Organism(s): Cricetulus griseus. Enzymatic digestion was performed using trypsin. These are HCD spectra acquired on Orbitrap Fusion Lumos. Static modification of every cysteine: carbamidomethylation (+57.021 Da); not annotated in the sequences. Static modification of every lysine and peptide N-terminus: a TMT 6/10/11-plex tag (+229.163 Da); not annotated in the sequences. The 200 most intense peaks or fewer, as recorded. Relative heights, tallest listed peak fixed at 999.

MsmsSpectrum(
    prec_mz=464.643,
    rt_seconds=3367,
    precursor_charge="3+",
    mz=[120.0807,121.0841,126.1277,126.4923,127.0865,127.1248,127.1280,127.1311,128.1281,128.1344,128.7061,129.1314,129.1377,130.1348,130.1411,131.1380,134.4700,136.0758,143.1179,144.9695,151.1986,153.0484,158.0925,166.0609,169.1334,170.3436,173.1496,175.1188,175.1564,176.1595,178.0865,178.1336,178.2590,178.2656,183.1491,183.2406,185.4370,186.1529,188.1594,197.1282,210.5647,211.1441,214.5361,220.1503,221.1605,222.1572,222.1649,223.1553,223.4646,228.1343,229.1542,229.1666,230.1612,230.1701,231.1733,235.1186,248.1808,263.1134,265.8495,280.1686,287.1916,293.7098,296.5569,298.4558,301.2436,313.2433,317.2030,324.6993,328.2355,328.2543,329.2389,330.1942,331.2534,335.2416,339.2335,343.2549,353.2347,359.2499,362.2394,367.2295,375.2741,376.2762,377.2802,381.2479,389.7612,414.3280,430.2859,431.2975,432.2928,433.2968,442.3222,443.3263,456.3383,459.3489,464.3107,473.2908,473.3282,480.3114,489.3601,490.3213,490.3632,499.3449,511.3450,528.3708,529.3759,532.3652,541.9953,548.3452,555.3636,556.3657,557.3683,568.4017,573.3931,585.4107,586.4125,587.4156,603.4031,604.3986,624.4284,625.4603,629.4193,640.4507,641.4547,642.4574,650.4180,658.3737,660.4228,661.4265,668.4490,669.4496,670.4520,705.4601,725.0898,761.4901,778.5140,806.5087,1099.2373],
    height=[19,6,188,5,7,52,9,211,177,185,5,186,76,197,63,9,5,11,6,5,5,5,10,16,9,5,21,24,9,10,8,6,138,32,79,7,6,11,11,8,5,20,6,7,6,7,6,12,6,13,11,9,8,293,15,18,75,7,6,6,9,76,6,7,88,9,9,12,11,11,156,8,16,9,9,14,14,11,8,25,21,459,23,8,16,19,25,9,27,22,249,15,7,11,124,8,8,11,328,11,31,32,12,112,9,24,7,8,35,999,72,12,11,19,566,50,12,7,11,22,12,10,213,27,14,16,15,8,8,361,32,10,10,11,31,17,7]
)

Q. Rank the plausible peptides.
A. VLNLHPLK 99%

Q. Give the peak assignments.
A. y(1) = 376.2762; y(2) = 489.3601; y(3) = 586.4125; y(3) 2+ = 293.7098; y(4) 2+ = 362.2394; b(1) = 329.2389; b(2) = 442.3222; b(3) = 556.3657; b(4) = 669.4496; b(5) = 806.5087; y(1)-NH3 = 359.2499; y(3)-H2O = 568.4017; y(4)-H2O = 705.4601; a(1) = 301.2436; a(2) = 414.3280; a(3) = 528.3708; a(4) = 641.4547; a(5) = 778.5140; internal PL-CO = 183.1491; internal PL = 211.1441; internal LN = 228.1343; internal HP = 235.1186; tag ion = 230.1701; reporter ion = 126.1277; reporter ion = 127.1248; reporter ion = 127.1280; reporter ion = 127.1311; reporter ion = 128.1281; reporter ion = 128.1344; reporter ion = 129.1314; reporter ion = 129.1377; reporter ion = 130.1348; reporter ion = 130.1411; reporter ion = 131.1380; tag ion M+1 = 231.1733; y(1) M+1 = 377.2802; b(2) M+1 = 443.3263; y(2) M+1 = 490.3632; a(3) M+1 = 529.3759; b(3) M+1 = 557.3683; y(3) M+1 = 587.4156; a(4) M+1 = 642.4574; b(4) M+1 = 670.4520

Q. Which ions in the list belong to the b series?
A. b1, b2, b3, b4 and b5.

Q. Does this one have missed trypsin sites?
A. Zero.

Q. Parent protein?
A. General transcription factor III C 1 (Gtf3c1, A0A8C2LGB1), residues 524 to 531 (not unique: other genes encoding it, 1).